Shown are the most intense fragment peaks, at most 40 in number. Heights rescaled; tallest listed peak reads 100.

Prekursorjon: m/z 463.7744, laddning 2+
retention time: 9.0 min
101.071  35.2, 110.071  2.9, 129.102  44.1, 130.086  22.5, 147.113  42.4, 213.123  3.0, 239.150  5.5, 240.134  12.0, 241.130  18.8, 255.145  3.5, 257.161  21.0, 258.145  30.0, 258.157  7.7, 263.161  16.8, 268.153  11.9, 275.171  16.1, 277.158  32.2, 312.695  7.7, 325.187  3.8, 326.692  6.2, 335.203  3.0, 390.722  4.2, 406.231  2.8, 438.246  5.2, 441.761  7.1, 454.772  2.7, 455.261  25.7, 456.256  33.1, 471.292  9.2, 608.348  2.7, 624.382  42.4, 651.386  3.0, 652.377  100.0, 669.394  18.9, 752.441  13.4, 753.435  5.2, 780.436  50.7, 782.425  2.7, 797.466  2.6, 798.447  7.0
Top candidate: TRPTPVQK
Probability correct: 0.99
Also possible: none
PTMs: none; Molecular formula: C40H71N13O12; Precursor error: -0.3 ppm; Intensity explained: 88%; Bonds covered: 5 of 7
Ion assignments: 147.11 = y1 | 275.17 = y2 | 471.29 = y4 | 669.39 = y6 | 335.20 = y6(2+) | 258.16 = b2 | 456.26 = b4 | 277.16 = b5(2+) | 652.38 = b6 | 326.69 = b6(2+) | 780.44 = b7 | 390.72 = b7(2+) | 129.10 = y1-H2O | 130.09 = y1-NH3 | 257.16 = y2-H2O | 258.15 = y2-NH3 | 651.39 = y6-H2O | 241.13 = b2-NH3 | 438.25 = b4-H2O | 268.15 = b5-H2O(2+) | 624.38 = a6 | 752.44 = a7 | 454.77 = p-H2O(2+) | 455.26 = p-NH3(2+) | 325.19 = internal PVQ | 101.07 = imm Q

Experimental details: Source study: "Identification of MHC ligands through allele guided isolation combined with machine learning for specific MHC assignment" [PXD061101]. Taxon: Homo sapiens. Experimental condition: strain: LP-1; material: cell line MHC class I immunopeptides; extract: 50% acetonitrile C18 elution. The peptides went into the measurement without being digested by a protease. The fragmentation method was HCD, and the measurements were made on Q Exactive.